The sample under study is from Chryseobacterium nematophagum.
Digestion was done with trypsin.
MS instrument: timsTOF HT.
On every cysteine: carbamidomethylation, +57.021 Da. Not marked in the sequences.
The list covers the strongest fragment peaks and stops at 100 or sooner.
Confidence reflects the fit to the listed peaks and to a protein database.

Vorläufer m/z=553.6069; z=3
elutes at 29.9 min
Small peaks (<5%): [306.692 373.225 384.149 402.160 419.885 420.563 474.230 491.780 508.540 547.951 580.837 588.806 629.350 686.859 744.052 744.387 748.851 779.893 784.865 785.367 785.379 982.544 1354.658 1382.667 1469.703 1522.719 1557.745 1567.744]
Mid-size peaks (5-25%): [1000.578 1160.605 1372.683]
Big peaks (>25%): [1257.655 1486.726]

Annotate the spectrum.
373.225 → y3
1000.578 → y9
1160.605 → y10
1257.655 → y11
1372.683 → y12
1486.726 → y13
1557.745 → y14
402.160 → b4
982.544 → y9-H2O
491.780 → y9-H2O²⁺
1354.658 → y12-H2O
1469.703 → y13-NH3
384.149 → b4-H2O

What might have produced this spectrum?
1. TANDPCPAGFRVPTR, 0.99